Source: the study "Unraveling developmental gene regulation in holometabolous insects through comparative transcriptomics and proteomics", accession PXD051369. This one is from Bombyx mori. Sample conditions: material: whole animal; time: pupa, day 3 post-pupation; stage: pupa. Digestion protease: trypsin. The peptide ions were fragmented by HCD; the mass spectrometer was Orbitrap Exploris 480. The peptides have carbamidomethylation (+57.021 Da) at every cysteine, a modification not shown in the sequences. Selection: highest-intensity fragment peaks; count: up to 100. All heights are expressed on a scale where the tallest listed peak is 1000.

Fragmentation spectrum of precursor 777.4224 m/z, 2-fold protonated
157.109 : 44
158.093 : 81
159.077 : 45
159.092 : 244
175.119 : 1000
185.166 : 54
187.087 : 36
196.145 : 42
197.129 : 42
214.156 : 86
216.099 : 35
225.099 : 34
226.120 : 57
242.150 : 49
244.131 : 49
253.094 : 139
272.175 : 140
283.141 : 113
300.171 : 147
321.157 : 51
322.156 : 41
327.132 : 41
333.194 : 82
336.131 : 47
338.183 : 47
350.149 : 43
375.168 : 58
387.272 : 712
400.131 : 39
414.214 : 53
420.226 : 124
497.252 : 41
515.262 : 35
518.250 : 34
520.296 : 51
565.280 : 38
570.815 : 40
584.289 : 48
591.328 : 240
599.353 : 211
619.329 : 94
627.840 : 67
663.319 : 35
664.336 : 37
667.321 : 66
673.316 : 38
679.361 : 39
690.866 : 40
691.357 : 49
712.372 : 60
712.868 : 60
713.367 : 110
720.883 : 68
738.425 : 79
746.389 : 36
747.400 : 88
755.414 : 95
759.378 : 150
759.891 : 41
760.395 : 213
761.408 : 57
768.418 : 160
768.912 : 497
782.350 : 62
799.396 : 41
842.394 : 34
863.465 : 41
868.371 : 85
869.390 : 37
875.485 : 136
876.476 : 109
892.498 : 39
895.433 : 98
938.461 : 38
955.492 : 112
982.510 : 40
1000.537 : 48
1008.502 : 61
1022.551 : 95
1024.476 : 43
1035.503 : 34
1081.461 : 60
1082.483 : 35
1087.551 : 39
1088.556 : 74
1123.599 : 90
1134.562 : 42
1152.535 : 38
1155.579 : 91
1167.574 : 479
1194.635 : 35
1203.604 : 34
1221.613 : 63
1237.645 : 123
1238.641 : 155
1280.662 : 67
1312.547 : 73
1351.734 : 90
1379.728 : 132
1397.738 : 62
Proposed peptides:
#1 LWNTFHRPDLVR (confidence 0.99)
Chemical formula: C72H108N22O17; Calculated mass: 1552.8263 Da; Error: +2.6 ppm; Share of listed intensity explained: 57%; Bond coverage: 9 of 11; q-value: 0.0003
Annotated peaks: y1+ = 175.119, y3+ = 387.272, y5+ = 599.353, y8++ = 520.296, y9++ = 570.815, y10++ = 627.840, y11++ = 720.883, b2+ = 300.171, b3+ = 414.214, b4+ = 515.262, b6+ = 799.396, b7+ = 955.492, b9+ = 1167.574, b9++ = 584.289, b10+ = 1280.662, b11+ = 1379.728, y1-H2O+ = 157.109, y1-NH3+ = 158.093, y6-NH3+ = 738.425, y7-NH3+ = 875.485, y8-NH3+ = 1022.551, y9-NH3+ = 1123.599, y10-NH3+ = 1237.645, y10-NH3++ = 619.329, y11-NH3++ = 712.372, b4-H2O+ = 497.252, b7-NH3+ = 938.461, a2+ = 272.175, a11+ = 1351.734, precursor-H2O++ = 768.418, precursor-NH3++ = 768.912, NT internal = 216.099, Imm-W = 159.092, y11-NH3++ 13C = 712.868, y10-NH3+ 13C = 1238.641
Looks chimeric with: DHM(ox)FLLDSGGQYR [z=2] - b2+ = 253.094, y2+ = 338.183, b3+ = 400.131, y6+ = 667.321, y7+ = 782.350, y8+ = 895.433, y10+ = 1155.579